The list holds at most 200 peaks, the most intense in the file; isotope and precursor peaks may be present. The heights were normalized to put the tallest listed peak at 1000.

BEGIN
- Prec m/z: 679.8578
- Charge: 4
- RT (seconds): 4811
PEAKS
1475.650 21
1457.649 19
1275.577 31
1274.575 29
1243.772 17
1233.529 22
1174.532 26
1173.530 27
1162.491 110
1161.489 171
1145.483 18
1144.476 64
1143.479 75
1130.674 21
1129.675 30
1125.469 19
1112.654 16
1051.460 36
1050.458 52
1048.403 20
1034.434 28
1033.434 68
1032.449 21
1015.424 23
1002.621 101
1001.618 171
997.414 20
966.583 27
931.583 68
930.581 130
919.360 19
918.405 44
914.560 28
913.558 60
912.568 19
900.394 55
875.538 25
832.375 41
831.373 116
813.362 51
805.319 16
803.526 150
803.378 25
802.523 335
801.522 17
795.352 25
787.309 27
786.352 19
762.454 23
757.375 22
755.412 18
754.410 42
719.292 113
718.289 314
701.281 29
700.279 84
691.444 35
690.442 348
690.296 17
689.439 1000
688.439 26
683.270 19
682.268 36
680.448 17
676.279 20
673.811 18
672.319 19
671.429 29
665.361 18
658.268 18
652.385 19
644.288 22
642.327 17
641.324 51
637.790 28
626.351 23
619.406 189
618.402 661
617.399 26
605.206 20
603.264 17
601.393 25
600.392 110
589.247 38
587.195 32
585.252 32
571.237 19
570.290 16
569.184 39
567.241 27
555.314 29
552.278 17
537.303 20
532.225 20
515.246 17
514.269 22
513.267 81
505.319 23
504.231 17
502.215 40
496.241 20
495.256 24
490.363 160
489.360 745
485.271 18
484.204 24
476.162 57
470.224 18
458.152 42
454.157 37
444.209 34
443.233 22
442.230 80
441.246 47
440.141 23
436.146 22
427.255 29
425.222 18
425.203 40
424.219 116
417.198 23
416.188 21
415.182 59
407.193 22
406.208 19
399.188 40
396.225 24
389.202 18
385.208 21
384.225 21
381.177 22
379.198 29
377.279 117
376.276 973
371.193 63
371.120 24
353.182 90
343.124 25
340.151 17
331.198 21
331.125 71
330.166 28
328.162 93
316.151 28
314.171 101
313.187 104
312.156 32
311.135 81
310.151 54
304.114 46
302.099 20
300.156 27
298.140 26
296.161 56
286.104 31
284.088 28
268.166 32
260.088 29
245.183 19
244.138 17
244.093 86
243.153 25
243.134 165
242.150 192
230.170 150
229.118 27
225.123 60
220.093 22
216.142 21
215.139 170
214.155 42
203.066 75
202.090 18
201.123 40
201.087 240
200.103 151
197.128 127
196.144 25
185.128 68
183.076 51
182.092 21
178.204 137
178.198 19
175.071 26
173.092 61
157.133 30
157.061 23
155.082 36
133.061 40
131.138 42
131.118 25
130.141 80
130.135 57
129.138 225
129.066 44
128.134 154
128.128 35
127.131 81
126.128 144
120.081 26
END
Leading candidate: LEGDSTDLSDQIAELQAQIAELK[+229.1629] (secure)
PTMs: a TMT 6/10/11-plex tag on K23 | Molecular formula: C113[13C]4H195N28[15N]O44 | Calculated monoisotopic mass: 2715.4017 Da | Bond coverage: 19 of 22 | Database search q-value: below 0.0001 | Source protein: Myosin-9 (Myh9, Q8VDD5) | Residues: 1053-1075 | Organism: Mus musculus | Observed mass: 2715.402 Da | Residues whose order the peaks leave open: L1-E2, A13-L15
Fragment ions: tag reporter = 126.128, tag reporter = 127.131, tag reporter = 128.128, tag reporter = 128.134, tag reporter = 129.138, tag reporter = 130.135, tag reporter = 130.141, tag reporter = 131.138, IA-CO internal = 157.133, AE-CO internal = 173.092, DS-CO internal = 175.071, AE-H2O internal = 183.076, IA internal = 185.128, QA internal = 200.103, AE internal = 201.087, LS internal = 201.123, AE internal iso1 = 202.090, DS internal = 203.066, QI-CO internal = 214.155, a2 = 215.139, a2 iso1 = 216.142, b2-H2O = 225.123, DL internal = 229.118, whole tag = 230.170, QI internal = 242.150, b2 = 243.134, QI internal iso1 = 243.153, DQ internal = 244.093, b2 iso1 = 244.138, y2++ = 245.183, GDS internal = 260.088, EGD-H2O internal = 284.088, DST-H2O internal = 286.104, IAE-H2O internal = 296.161, DLS-H2O internal = 298.140, b3 = 300.156, EGD internal = 302.099, DST internal = 304.114, TDL-H2O internal = 312.156, QIA internal = 313.187, IAE internal = 314.171, DLS internal = 316.151, QAQ internal = 328.162, TDL internal = 330.166, SDQ internal = 331.125, ELQ-H2O internal = 353.182, ELQ internal = 371.193, y1 = 376.276, y1 iso1 = 377.279, AQIA internal = 384.225, b4 = 415.182, b4 iso1 = 416.188, STDL internal = 417.198, IAEL internal = 427.255, LQAQ internal = 441.246, QIAE internal = 442.230, QIAE internal iso1 = 443.233, LSDQ internal = 444.209, b5-H2O = 484.204, y2 = 489.360, y2 iso1 = 490.363, b5 = 502.215, b6-H2O = 585.252, y3-H2O = 600.392, y3-H2O iso1 = 601.393, b6 = 603.264, y3 = 618.402, y3 iso1 = 619.406, y4-H2O = 671.429, y4 = 689.439, a7 = 690.296, y4 iso1 = 690.442, y4 iso2 = 691.444, b7-H2O = 700.279, b7-H2O iso1 = 701.281, b7 = 718.289, b7 iso1 = 719.292, y5 = 802.523, a8 = 803.378, y5 iso1 = 803.526, b8-H2O = 813.362, b8 = 831.373, b8 iso1 = 832.375, b9-H2O = 900.394, y6-H2O = 912.568, y6-NH3 = 913.558, y6-NH3 iso1 = 914.560, b9 = 918.405, y6 = 930.581, y6 iso1 = 931.583, y7 = 1001.618, y7 iso1 = 1002.621, b10-H2O = 1015.424, b10 = 1033.434, b10 iso1 = 1034.434, y8-NH3 = 1112.654, y8 = 1129.675, y8 iso1 = 1130.674, b11-H2O = 1143.479, b11-H2O iso1 = 1144.476, b11-H2O iso2 = 1145.483, b11 = 1161.489, b11 iso1 = 1162.491, b12 = 1274.575, b12 iso1 = 1275.577

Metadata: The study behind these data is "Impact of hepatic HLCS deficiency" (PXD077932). Sample species: Mus musculus. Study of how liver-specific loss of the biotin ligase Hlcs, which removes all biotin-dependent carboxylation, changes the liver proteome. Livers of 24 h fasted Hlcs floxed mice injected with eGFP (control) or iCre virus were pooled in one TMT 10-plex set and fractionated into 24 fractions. The sample: run type: fraction series; material: liver; genotype: Hlcs floxed; time: 24 h fasted; tmt mix: eGFP-injected control and iCre-injected Hlcs liver knockout; fraction: 13. Protease used: trypsin. MS2 spectra: HCD, acquired on Orbitrap Fusion Lumos.